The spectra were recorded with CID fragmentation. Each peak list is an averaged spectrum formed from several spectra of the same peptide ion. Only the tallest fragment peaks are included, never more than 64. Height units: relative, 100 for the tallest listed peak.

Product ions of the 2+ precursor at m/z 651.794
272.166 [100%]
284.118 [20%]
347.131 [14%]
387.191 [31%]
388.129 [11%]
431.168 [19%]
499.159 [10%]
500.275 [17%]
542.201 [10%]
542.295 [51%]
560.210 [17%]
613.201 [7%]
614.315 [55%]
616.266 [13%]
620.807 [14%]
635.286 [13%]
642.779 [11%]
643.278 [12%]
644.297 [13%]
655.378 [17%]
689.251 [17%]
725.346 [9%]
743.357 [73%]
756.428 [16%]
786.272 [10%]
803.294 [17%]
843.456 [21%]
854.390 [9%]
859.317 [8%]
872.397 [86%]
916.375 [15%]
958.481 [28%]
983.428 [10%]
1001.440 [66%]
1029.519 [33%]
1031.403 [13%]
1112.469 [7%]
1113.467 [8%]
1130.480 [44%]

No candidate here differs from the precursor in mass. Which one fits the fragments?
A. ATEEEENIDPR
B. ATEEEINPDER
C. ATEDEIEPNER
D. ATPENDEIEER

ATEEEENIDPR, labeled A. b and y ions with a match: 15 for A, 7 for B, 4 for C and 2 for D.

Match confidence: almost certain, 99%
Annotated peaks: y2 at 272.166, y7 at 872.397, y6 at 743.357, y8 at 1001.440, y5 at 614.315, y9 at 1130.480, y3 at 387.191, b3-18 at 284.118, b4 at 431.168, y4 at 500.275, b5 at 560.210, b7 at 803.294, b6 at 689.251, b8 at 916.375, b9 at 1031.403, y10^2 at 616.266, prec-18^2 M+1 at 643.278, internal EEE at 388.129, prec-18^2 at 642.779, b5-18 at 542.201, b7-17 at 786.272, y8-18 at 983.428, y7-18 at 854.390, y6-18 at 725.346, y9-18 M+1 at 1113.467, y9-18 at 1112.469